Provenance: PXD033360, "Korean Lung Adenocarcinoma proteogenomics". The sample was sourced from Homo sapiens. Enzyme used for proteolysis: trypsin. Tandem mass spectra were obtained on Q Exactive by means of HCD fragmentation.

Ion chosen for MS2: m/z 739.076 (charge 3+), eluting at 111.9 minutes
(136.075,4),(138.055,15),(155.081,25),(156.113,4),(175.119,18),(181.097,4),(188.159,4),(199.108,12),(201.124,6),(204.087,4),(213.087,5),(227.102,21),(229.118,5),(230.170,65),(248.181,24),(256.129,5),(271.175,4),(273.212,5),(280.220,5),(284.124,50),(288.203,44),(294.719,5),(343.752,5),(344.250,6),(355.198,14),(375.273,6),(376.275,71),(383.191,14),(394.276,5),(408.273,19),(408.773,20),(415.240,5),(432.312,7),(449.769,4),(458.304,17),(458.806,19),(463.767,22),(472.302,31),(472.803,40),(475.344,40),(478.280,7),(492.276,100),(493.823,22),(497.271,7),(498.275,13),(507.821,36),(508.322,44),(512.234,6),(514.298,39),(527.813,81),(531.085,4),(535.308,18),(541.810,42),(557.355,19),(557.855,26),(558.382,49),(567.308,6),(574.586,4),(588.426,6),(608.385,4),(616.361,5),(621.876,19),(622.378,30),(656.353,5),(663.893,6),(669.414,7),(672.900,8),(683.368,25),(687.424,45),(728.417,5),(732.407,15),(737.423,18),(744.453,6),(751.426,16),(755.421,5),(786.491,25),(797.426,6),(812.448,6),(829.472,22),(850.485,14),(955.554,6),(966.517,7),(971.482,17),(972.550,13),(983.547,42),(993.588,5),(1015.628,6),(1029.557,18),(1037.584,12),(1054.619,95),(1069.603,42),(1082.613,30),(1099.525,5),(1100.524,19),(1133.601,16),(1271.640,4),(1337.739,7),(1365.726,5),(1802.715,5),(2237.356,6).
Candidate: [TMT6plex]-RTEGVGPGVPGEVEM[Oxidation]VK[TMT6plex] (prob. 99%)
Modifications: a TMT 6/10/11-plex tag on the N-terminus, oxidation on M15 and a TMT 6/10/11-plex tag on K17 | Monoisotopic mass: 2214.2084 Da | Bond coverage: 10 of 16 | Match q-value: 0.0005 | Source protein: Mitogen-activated protein kinase 3 (MAPK3, P27361) | Protein's organism: Homo sapiens | Order not shown by the fragments: R1-E3, G4-G6, P10-E12
Interpreted peaks: 230.17 [cleaved tag]; 284.12 [int. PGE]; 376.28 [y1]; 383.19 [int. VPGE]; 415.24 [b6^2]; 463.77 [b7^2]; 475.34 [y2]; 492.28 [b8^2]; 512.23 [int. PGEVE]; 535.31 [y8-CH4SO^2]; 541.81 [b9^2]; 558.38 [y3-CH4SO]; 567.31 [y8^2]; 616.36 [b3]; 622.38 [y3]; 656.35 [b4-NH3]; 683.37 [b12^2]; 687.42 [y4-CH4SO]; 751.43 [y4]; 755.42 [b5-NH3]; 786.49 [y5-CH4SO]; 797.43 [b14^2]; 812.45 [b6-NH3]; 829.47 [b6]; 850.49 [y5]; 955.55 [a8]; 966.52 [b8-NH3]; 972.55 [y7-CH4SO]; 983.55 [b8]; 1054.62 [a9]; 1069.60 [y8-CH4SO]; 1082.61 [b9]; 1133.60 [y8]; 1337.74 [a12]; 1365.73 [b12]